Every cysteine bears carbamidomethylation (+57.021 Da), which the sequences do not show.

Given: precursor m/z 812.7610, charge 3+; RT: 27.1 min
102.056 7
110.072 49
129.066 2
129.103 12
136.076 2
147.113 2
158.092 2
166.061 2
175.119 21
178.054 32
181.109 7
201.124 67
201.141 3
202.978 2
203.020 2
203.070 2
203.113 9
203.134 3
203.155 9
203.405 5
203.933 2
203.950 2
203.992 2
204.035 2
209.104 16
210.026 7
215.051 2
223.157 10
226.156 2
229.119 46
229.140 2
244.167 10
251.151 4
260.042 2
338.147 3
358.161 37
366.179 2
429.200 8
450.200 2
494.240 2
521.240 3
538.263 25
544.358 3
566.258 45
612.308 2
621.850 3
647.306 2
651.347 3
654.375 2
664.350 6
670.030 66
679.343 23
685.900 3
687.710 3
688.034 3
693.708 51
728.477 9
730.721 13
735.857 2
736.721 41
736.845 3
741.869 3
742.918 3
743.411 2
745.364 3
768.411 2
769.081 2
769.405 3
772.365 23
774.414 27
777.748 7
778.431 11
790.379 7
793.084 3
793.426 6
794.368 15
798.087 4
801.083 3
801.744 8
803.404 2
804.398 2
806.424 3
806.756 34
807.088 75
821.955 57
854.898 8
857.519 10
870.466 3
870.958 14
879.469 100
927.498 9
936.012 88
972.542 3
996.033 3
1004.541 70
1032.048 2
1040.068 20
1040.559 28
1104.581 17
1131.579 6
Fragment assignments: y1 +R = 175.12, y4 +KQL = 544.36, y6 +AI = 728.48, y7 +E = 857.52, y8 +D = 972.54, y10++ +NR = 621.85, y11++ +K = 685.90, y12++ +N = 742.92, y13++ +A = 778.43, y14++ +S = 821.96, y15++ +D = 879.47, y16++ +I = 936.01, y17++ +H = 1004.54, y18++ +A = 1040.07, y18+++ = 693.71, y19++ +E = 1104.58, y19+++ = 736.72, y20+++ +L = 774.41, b2 +DL = 229.12, b3 +E = 358.16, b4 +A = 429.20, b5 +H = 566.26, b6 +I = 679.34, b7 +D = 794.37, b14++ = 790.38, b15++ +E = 854.90, b20++ = 1131.58, y1-NH3 = 158.09, y15-H2O++ = 870.47, y15-NH3++ = 870.96, y16-NH3++ = 927.50, y17-NH3++ = 996.03, a2 = 201.12, a5 = 538.26, a6 = 651.35, parent-H2O+++ = 806.76, parent-NH3+++ = 807.09, internal-AH-CO = 181.11, internal-AH = 209.10, internal-HI-CO = 223.16, internal-HI = 251.15, internal-EAH = 338.15, internal-HID = 366.18, imm E = 102.06, imm H = 110.07
Top candidate: DLEAHIDSANKNRDEAIKQLR
Reliability: 99%
Chemical formula: C101H170N34O36
Precursor error: +3.9 ppm
Matched intensity: 76%
Bond coverage: 16 of 20
Protein match: Myosin-9 (MYH9, P35579)
Species: Homo sapiens
Measured neutral mass: 2435.261 Da
Order taken from the database: N12-R13, A16-I17, K18-L20

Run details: This one is from Homo sapiens. The sample: strain: HUVEC; material: endothelial cell lysate immunoprecipitate; treatment: VEGF; time: 60 min; extract: control IP (mouse IgG); method: nanoLC-MS/MS Q Exactive, label-free DDA. Proteins were proteolysed with trypsin. Fragmented using HCD.